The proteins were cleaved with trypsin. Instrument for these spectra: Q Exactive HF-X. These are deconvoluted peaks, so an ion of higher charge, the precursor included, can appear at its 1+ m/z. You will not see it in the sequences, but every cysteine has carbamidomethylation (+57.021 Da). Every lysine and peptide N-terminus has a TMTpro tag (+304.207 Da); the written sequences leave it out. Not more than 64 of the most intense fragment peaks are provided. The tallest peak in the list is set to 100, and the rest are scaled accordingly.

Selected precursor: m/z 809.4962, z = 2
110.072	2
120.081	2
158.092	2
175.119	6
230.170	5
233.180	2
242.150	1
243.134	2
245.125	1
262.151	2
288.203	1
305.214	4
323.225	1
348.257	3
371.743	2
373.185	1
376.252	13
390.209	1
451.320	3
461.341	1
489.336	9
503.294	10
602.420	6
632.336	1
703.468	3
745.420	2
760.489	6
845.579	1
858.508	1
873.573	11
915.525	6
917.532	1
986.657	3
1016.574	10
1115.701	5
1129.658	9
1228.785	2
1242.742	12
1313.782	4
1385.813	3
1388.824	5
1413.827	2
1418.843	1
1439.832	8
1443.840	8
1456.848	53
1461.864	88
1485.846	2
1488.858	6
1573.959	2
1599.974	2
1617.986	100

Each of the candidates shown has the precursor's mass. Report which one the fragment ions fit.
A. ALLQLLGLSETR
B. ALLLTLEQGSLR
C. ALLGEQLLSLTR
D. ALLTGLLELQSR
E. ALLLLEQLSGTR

Choice D, ALLTGLLELQSR. Tally of matched b and y ions: 7 for A, 8 for B, 7 for C, 20 for D and 7 for E.

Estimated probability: 99%
Assigned peaks:
1617.99 precursor
376.25 b1
1242.74 y11
873.57 b6
503.29 y4
1016.57 y9
489.34 b2
1129.66 y10
602.42 b3
915.53 y8
760.49 b5
175.12 y1
1115.70 b8
305.21 intact tag
703.47 b4
986.66 b7
348.26 a1
745.42 y6
158.09 y1-17
262.15 y2
1228.79 b9
632.34 y5
245.13 y2-17
461.34 a2
858.51 y7
373.19 y3-17
390.21 y3
845.58 a6